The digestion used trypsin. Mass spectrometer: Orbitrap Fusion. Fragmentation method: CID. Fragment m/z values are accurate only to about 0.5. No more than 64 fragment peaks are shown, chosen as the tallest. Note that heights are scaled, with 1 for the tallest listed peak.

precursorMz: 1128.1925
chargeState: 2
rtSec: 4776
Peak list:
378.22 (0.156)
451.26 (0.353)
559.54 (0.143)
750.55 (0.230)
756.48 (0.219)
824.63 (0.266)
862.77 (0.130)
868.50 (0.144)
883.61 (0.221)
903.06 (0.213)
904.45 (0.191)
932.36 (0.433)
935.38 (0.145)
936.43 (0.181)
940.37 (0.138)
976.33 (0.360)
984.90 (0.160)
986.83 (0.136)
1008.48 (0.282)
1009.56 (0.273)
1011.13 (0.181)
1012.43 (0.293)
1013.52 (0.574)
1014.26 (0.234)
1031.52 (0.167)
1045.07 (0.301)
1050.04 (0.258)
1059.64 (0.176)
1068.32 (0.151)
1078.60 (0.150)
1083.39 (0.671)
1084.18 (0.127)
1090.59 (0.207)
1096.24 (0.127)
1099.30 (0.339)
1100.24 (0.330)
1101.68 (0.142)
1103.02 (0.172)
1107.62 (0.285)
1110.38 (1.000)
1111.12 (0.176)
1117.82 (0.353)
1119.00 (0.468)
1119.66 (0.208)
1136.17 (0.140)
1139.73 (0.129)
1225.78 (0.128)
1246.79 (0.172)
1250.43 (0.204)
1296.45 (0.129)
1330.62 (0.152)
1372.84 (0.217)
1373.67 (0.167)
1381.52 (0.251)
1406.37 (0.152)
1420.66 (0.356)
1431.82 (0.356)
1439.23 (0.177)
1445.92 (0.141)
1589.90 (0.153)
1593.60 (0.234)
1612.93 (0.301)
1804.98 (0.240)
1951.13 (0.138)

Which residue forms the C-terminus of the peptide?
K (lysine).

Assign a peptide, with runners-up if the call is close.
(+304.21)-SK(+304.21)GQESFK(+304.21)K(+304.21) (confidence 99%)

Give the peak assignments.
y1 = 451.26, y4^2 = 559.54, b2 = 824.63, y2 = 883.61, b8^2 = 903.06, y8^2 = 932.36, y4 = 1117.82, parent-H2O^2 = 1119.00, b6 = 1225.78, y5 = 1246.79, b7 = 1372.84, b7 13C = 1373.67, y7 = 1431.82, b8 = 1804.98

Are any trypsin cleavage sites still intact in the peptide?
2, located after K2 and K8.

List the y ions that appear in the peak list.
y1, y2, y4, y5, y7 and y8.

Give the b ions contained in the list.
b2, b6, b7 and b8.

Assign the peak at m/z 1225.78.
m/z 1225.78 is b6: the first 6 residues (SKGQES), charge 1+.